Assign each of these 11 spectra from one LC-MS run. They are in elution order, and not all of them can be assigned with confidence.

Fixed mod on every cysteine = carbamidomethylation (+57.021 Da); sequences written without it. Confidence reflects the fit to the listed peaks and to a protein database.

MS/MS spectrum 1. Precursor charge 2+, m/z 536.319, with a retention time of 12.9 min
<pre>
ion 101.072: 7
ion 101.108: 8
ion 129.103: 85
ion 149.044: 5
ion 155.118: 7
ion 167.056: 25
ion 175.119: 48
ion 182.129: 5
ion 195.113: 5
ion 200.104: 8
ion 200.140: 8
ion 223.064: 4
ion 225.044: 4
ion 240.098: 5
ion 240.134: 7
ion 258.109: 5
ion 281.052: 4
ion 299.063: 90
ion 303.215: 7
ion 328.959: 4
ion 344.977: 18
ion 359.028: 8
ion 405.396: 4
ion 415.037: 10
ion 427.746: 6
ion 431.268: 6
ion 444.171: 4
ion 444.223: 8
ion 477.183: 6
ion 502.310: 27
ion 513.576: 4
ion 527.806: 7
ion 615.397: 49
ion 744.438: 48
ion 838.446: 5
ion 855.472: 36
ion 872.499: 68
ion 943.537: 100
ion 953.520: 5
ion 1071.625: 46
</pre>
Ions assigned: 175.119 -> y1 | 303.215 -> y2 | 431.268 -> y3 | 502.310 -> y4 | 615.397 -> y5 | 744.438 -> y6 | 872.499 -> y7 | 943.537 -> y8 | 200.140 -> b2 | 855.472 -> y7-NH3 | 427.746 -> y7-H2O²⁺ | 182.129 -> b2-H2O | 101.108 -> a1 | 527.806 -> precursor-NH3²⁺ | 1071.625 -> precursor | 200.104 -> int AQ | 240.098 -> int QE-H2O | 258.109 -> int QE | 101.072 -> Imm-Q
Leading candidate: KAQELAQKR
Reliability: near certain, 99%

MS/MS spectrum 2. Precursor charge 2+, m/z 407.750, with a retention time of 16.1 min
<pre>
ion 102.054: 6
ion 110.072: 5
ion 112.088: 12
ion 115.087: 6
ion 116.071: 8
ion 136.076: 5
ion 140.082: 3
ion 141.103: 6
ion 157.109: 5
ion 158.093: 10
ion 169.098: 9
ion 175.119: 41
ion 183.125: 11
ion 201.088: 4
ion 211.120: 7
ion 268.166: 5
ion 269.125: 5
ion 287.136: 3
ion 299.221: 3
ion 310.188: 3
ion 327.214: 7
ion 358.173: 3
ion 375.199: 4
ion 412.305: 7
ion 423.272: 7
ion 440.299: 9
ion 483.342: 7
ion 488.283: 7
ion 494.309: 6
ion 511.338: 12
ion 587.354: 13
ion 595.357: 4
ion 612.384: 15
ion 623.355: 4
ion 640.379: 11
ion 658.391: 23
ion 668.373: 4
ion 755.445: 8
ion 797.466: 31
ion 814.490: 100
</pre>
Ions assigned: 175.119 -> y1 | 375.199 -> y3 | 488.283 -> y4 | 587.354 -> y5 | 658.391 -> y6 | 327.214 -> b3 | 440.299 -> b4 | 511.338 -> b5 | 640.379 -> b6 | 157.109 -> y1-H2O | 158.093 -> y1-NH3 | 287.136 -> y2-NH3 | 358.173 -> y3-NH3 | 211.120 -> b2-NH3 | 310.188 -> b3-NH3 | 423.272 -> b4-NH3 | 494.309 -> b5-NH3 | 623.355 -> b6-NH3 | 299.221 -> a3 | 412.305 -> a4 | 483.342 -> a5 | 612.384 -> a6 | 814.490 -> precursor | 102.054 -> Imm-E | 112.088 -> Imm-R-NH3
Leading candidate: RAVIAER
Reliability: near certain, 99%

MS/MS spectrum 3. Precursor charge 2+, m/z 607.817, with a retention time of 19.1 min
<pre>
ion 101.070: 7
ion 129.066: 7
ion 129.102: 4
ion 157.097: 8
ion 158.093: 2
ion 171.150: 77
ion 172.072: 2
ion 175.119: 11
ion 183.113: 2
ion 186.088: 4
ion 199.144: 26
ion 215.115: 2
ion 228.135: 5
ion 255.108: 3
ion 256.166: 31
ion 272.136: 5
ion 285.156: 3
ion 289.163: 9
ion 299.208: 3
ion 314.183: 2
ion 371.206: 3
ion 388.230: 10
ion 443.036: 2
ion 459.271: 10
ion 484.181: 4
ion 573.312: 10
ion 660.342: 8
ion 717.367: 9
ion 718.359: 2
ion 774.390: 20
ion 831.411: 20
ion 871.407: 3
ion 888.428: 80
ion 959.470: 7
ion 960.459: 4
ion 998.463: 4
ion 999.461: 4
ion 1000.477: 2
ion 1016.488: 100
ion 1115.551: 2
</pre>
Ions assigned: 175.119 -> y1 | 289.163 -> y2 | 388.230 -> y3 | 459.271 -> y4 | 573.312 -> y5 | 660.342 -> y6 | 717.367 -> y7 | 774.390 -> y8 | 831.411 -> y9 | 888.428 -> y10 | 959.470 -> y11 | 1016.488 -> y12 | 1115.551 -> y13 | 199.144 -> b2 | 256.166 -> b3 | 158.093 -> y1-NH3 | 272.136 -> y2-NH3 | 371.206 -> y3-NH3 | 871.407 -> y10-NH3 | 999.461 -> y12-NH3 | 171.150 -> a2 | 101.070 -> int GA-CO | 129.066 -> int GA | 129.102 -> int VG-CO | 157.097 -> int VG | 172.072 -> int GGG | 186.088 -> int NA | 228.135 -> int VGA | 285.156 -> int NAV
Leading candidate: VVGAGGGGSNAVNR
Reliability: near certain, 99%

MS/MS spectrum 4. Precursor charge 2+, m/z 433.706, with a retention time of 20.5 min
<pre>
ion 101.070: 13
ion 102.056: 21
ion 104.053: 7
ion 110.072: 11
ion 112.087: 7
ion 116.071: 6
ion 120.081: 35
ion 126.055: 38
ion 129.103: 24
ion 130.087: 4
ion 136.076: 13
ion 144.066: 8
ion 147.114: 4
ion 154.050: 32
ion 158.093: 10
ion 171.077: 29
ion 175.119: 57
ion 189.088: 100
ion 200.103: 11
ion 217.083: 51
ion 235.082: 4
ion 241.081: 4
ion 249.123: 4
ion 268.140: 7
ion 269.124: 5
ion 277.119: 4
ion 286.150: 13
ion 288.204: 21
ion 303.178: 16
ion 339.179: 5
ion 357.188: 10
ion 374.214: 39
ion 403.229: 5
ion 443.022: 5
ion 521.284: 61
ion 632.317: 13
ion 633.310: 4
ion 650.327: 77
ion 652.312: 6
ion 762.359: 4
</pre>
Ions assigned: 175.119 -> y1 | 303.178 -> y2 | 374.214 -> y3 | 521.284 -> y4 | 650.327 -> y5 | 217.083 -> b2 | 158.093 -> y1-NH3 | 286.150 -> y2-NH3 | 357.188 -> y3-NH3 | 632.317 -> y5-H2O | 189.088 -> a2 | 200.103 -> int AQ | 249.123 -> int EF-CO | 277.119 -> int EF | 101.070 -> Imm-Q | 102.056 -> Imm-E | 112.087 -> Imm-R-NH3 | 120.081 -> Imm-F
Leading candidate: SEEFAQR
Reliability: near certain, 99%

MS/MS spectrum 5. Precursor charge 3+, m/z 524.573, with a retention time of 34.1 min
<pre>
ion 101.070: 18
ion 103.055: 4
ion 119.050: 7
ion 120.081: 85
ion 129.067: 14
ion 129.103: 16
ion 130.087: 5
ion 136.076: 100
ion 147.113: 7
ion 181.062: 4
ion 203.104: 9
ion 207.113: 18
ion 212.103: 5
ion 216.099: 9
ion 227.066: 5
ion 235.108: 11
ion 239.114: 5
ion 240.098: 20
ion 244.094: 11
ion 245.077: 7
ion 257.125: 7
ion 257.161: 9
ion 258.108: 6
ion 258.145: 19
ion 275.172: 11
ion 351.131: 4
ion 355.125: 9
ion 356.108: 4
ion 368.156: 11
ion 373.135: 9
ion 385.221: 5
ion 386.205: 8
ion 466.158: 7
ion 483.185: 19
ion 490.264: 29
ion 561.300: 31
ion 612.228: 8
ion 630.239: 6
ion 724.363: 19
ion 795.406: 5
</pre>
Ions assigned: 147.113 -> y1 | 275.172 -> y2 | 490.264 -> y4 | 561.300 -> y5 | 724.363 -> y6 | 795.406 -> y7 | 258.108 -> b2 | 630.239 -> b5 | 129.103 -> y1-H2O | 130.087 -> y1-NH3 | 257.161 -> y2-H2O | 258.145 -> y2-NH3 | 385.221 -> y3-H2O | 386.205 -> y3-NH3 | 240.098 -> b2-H2O | 368.156 -> b3-H2O | 483.185 -> b4-H2O | 612.228 -> b5-H2O | 207.113 -> int AY-CO | 216.099 -> int SQ | 227.066 -> int DE-H2O | 235.108 -> int AY | 244.094 -> int QD | 245.077 -> int DE | 257.125 -> int QQ | 355.125 -> int QDE-H2O | 373.135 -> int QDE | 101.070 -> Imm-Q | 120.081 -> Imm-F | 136.076 -> Imm-Y
Leading candidate: EQQDEFAYASQQK
Reliability: near certain, 99%

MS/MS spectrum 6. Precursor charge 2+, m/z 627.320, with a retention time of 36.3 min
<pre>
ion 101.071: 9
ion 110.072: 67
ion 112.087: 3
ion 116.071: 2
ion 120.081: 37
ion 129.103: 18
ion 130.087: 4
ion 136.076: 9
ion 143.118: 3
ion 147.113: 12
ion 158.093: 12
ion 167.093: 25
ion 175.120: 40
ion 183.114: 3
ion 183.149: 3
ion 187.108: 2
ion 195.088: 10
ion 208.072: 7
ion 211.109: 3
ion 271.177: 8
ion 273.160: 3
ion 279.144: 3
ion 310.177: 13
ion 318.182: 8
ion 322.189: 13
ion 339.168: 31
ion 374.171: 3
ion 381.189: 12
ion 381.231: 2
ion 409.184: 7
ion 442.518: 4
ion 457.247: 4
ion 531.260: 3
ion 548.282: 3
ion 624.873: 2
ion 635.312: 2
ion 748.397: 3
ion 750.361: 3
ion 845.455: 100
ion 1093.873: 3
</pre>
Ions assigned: 175.120 -> y1 | 322.189 -> y2 | 548.282 -> y4 | 635.312 -> y5 | 748.397 -> y6 | 845.455 -> y7 | 409.184 -> b4 | 158.093 -> y1-NH3 | 531.260 -> y4-NH3 | 187.108 -> a2 | 381.189 -> a4 | 167.093 -> int GH-CO | 195.088 -> int GH | 374.171 -> int PEF | 110.072 -> Imm-H | 112.087 -> Imm-R-NH3 | 120.081 -> Imm-F
Leading candidate: DVGHPISPEFR
Reliability: near certain, 99%

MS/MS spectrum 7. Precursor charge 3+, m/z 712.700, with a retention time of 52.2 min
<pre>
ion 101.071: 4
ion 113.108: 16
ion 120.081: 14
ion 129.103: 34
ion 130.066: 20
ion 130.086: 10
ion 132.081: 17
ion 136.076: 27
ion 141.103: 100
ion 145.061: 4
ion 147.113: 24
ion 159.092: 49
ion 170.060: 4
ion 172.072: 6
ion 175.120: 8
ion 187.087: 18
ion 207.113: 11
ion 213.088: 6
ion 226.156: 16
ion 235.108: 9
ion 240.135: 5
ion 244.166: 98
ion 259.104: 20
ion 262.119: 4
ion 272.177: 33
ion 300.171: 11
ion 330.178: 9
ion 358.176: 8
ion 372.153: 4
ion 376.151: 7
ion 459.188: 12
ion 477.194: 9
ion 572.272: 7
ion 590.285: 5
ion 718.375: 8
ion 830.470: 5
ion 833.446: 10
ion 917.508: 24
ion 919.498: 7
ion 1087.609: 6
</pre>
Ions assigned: 147.113 -> y1 | 244.166 -> y2 | 833.446 -> y7 | 300.171 -> b2 | 129.103 -> y1-H2O | 130.086 -> y1-NH3 | 226.156 -> y2-H2O | 718.375 -> y6-H2O | 272.177 -> a2 | 145.061 -> int SG | 172.072 -> int GN | 213.088 -> int PD | 259.104 -> int SGN | 262.119 -> int FN | 372.153 -> int NEQ | 376.151 -> int PDY | 477.194 -> int PDYT | 590.285 -> int PDYTI | 101.071 -> Imm-Q | 120.081 -> Imm-F | 136.076 -> Imm-Y | 159.092 -> Imm-W
Leading candidate: IWSGNVFNEQKPDYTIPK
Reliability: toss-up, 60%
Also possible: something unlisted (toss-up, 40%)

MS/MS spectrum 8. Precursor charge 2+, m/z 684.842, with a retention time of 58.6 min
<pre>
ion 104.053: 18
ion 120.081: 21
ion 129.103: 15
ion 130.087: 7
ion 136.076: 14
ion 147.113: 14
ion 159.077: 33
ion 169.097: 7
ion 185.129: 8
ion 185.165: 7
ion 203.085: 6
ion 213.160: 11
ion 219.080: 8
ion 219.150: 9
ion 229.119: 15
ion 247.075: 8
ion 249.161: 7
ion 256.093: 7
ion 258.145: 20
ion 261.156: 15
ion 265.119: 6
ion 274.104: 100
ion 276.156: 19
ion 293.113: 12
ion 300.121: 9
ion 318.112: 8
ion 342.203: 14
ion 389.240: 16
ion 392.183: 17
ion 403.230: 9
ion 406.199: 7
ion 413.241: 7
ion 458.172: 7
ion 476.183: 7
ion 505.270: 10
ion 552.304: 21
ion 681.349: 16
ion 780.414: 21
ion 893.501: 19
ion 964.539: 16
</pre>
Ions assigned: 147.113 -> y1 | 276.156 -> y2 | 389.240 -> y3 | 552.304 -> y4 | 681.349 -> y5 | 780.414 -> y6 | 893.501 -> y7 | 964.539 -> y8 | 159.077 -> b2 | 274.104 -> b3 | 476.183 -> b5 | 129.103 -> y1-H2O | 130.087 -> y1-NH3 | 258.145 -> y2-H2O | 256.093 -> b3-H2O | 458.172 -> b5-H2O | 185.129 -> int AL | 185.165 -> int LV-CO | 203.085 -> int MA | 213.160 -> int LV | 219.080 -> int DM-CO | 229.119 -> int VE | 247.075 -> int DM | 265.119 -> int EY-CO | 293.113 -> int EY | 318.112 -> int DMA | 342.203 -> int LVE | 392.183 -> int VEY | 406.199 -> int EYI | 413.241 -> int ALVE | 505.270 -> int LVEY | 104.053 -> Imm-M | 136.076 -> Imm-Y
Leading candidate: TGDMALVEYIEK
Reliability: near certain, 99%

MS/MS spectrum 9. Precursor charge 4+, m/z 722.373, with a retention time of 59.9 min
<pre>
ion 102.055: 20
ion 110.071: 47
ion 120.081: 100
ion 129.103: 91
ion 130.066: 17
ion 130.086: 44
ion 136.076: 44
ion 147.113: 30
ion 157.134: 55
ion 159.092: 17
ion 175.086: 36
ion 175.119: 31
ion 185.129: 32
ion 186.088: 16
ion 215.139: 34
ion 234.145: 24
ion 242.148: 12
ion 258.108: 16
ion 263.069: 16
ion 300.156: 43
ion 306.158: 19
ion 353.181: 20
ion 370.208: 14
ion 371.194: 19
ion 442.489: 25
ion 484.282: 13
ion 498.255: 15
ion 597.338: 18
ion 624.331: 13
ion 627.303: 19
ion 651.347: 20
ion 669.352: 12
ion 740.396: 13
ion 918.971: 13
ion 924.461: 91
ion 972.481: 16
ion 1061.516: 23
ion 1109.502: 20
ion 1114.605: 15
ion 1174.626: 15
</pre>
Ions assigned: 147.113 -> y1 | 234.145 -> y2 | 498.255 -> y4 | 627.303 -> y5 | 924.461 -> y8 | 1061.516 -> y9 | 1174.626 -> y10 | 185.129 -> b2 | 300.156 -> b3 | 371.194 -> b4 | 484.282 -> b5 | 669.352 -> b7 | 740.396 -> b8 | 129.103 -> y1-H2O | 130.086 -> y1-NH3 | 159.092 -> y3-H2O²⁺ | 353.181 -> b4-H2O | 651.347 -> b7-H2O | 157.134 -> a2 | 186.088 -> int NA | 242.148 -> int QI | 258.108 -> int EQ | 263.069 -> int DM[+15.9949] | 370.208 -> int QIQ | 102.055 -> Imm-E | 110.071 -> Imm-H | 136.076 -> Imm-Y
Leading candidate: IADALNAALVDM[+15.9949]EQIQIHPTVEYTSK
Reliability: near certain, 99%

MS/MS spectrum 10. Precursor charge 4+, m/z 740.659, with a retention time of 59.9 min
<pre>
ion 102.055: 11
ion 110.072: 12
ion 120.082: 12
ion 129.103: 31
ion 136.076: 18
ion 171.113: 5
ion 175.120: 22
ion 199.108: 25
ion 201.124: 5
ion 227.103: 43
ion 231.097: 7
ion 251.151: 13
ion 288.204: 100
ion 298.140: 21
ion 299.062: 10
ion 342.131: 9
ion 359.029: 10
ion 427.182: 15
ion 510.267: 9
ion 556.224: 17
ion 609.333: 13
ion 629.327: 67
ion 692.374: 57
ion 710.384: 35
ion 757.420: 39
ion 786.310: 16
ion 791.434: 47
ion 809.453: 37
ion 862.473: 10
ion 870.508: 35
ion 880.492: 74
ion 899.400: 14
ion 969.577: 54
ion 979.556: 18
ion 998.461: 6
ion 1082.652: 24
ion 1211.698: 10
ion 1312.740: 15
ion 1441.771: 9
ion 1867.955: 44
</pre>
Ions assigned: 175.120 -> y1 | 288.204 -> y2 | 629.327 -> y5 | 757.420 -> y6 | 870.508 -> y7 | 969.577 -> y8 | 1082.652 -> y9 | 1211.698 -> y10 | 1312.740 -> y11 | 1441.771 -> y12 | 1867.955 -> y16 | 251.151 -> b2 | 510.267 -> b5 | 609.333 -> b6 | 710.384 -> b7 | 809.453 -> b8 | 880.492 -> b9 | 979.556 -> b10 | 692.374 -> b7-H2O | 791.434 -> b8-H2O | 862.473 -> b9-H2O | 171.113 -> int AV | 199.108 -> int PE-CO | 201.124 -> int VT | 227.103 -> int PE | 231.097 -> int ET | 298.140 -> int PEA | 342.131 -> int PED | 427.182 -> int PEAE | 556.224 -> int PEAEE | 102.055 -> Imm-E | 110.072 -> Imm-H
Leading candidate: IHTSAVTVAVLPEAEETEIVIKPEDLR
Reliability: near certain, 99%

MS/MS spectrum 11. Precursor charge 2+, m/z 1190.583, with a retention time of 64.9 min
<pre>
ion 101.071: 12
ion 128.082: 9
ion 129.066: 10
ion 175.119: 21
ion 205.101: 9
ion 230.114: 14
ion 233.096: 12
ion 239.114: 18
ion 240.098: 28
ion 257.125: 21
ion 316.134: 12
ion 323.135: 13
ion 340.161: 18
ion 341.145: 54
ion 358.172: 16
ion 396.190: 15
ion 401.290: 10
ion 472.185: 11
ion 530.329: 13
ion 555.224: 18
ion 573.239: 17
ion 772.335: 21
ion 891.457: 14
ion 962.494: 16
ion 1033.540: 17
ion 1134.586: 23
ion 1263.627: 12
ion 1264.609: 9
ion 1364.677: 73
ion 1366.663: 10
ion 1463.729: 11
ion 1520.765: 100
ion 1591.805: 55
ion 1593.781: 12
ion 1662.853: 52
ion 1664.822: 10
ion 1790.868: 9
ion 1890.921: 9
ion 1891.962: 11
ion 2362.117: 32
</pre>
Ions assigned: 175.119 -> y1 | 401.290 -> y3 | 530.329 -> y4 | 891.457 -> y7 | 962.494 -> y8 | 1033.540 -> y9 | 1134.586 -> y10 | 1263.627 -> y11 | 1364.677 -> y12 | 1463.729 -> y13 | 1520.765 -> y14 | 1591.805 -> y15 | 1662.853 -> y16 | 1790.868 -> y17 | 1891.962 -> y18 | 257.125 -> b2 | 358.172 -> b3 | 239.114 -> b2-H2O | 240.098 -> b2-NH3 | 340.161 -> b3-H2O | 341.145 -> b3-NH3 | 472.185 -> b4-NH3 | 573.239 -> b5-NH3 | 772.335 -> b7-NH3 | 101.071 -> a1 | 129.066 -> int AG | 205.101 -> int TM-CO | 230.114 -> int QT | 233.096 -> int TM
Leading candidate: QQTMTQAAGVTETAATMEEIIR
Reliability: near certain, 99%

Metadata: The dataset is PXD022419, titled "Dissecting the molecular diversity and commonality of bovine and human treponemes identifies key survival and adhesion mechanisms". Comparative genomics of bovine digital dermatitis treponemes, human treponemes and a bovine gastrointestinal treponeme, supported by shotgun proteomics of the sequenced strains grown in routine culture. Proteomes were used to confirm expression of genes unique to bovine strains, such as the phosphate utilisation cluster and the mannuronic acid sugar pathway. Sample conditions: material: cell pellet. Enzyme: trypsin. Instrument = Q Exactive.